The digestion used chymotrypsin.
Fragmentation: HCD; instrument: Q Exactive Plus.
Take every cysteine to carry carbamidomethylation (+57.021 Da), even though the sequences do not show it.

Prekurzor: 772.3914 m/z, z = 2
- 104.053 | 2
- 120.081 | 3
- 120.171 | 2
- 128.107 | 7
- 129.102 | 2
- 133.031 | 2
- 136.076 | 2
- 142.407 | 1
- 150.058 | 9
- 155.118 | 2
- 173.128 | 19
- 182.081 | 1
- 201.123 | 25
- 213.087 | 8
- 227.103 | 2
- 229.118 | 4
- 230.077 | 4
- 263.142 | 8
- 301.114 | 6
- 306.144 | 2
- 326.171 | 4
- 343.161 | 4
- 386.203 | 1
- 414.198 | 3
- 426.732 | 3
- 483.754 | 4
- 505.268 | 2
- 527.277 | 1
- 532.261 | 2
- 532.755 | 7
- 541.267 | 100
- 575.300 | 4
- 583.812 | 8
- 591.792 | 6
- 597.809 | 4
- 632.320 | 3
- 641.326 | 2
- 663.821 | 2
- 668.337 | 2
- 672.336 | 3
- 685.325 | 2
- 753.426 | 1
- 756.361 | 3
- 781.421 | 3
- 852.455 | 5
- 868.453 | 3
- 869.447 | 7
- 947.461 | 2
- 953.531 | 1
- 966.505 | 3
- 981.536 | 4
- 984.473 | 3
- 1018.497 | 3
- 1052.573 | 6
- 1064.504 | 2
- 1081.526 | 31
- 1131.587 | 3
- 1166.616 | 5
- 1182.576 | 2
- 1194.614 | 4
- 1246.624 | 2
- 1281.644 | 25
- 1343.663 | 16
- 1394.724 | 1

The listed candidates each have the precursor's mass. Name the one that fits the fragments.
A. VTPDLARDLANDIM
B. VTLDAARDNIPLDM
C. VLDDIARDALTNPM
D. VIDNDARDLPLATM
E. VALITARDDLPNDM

Answer A: VTPDLARDLANDIM. b and y ion matches: 17 for A, 7 for B, 2 for C, 2 for D and 2 for E.

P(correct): 99%
Fragment matches:
104.053 → immonium M
150.058 → y1
173.128 → a2
201.123 → b2
263.142 → y2
301.114 → int AND
326.171 → int PDL
343.161 → int NDI
414.198 → int DLAN
575.300 → b11-NH3++
583.812 → b11++
632.320 → b12-H2O++
641.326 → b12++
663.821 → y12-NH3++
668.337 → int PDLARD
672.336 → y12++
753.426 → b7
868.453 → b8
947.461 → y8
981.536 → b9
1018.497 → y9
1052.573 → b10
1131.587 → y10
1166.616 → b11
1281.644 → b12
1343.663 → y12
1394.724 → b13